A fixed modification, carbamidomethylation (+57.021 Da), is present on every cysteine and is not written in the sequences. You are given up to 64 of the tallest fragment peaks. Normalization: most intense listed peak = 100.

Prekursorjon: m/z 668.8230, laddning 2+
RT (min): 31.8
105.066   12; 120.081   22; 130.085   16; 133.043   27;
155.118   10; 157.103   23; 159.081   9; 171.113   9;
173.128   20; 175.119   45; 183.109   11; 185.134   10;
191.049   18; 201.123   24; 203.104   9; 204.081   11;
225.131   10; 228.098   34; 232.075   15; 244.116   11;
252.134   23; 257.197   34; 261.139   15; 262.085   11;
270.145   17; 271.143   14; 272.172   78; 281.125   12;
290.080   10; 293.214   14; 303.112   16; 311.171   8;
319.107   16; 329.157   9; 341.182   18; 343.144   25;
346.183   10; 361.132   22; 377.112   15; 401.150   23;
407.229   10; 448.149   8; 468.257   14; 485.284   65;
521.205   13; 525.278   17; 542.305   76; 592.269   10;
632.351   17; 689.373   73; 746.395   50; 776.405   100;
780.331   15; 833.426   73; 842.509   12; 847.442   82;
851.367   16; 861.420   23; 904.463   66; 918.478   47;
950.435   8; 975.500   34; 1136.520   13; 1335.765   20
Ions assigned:
  272.172 y(2)
  175.119 y(1)
  228.098 b(3)-H2O
  861.420 y(7)
  120.081 imm. F
  950.435 b(9)
Best match: ASSMVFQAQDPR (probable)
PTMs: none
Calculated mass: 1335.6241 Da
Precursor error: +5.5 ppm
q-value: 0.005
From protein: Angustifolia1-2 (Ppan1-2, B9WZ82)
Residues: 421-432
Order not fixed by the main ion series: A1-V5, F6-Q9

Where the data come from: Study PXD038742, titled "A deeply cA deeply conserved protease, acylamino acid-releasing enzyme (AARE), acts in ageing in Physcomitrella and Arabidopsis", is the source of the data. The sample: organism: Physcomitrella patens. For digestion, trypsin was used. Which instrument? Q Exactive.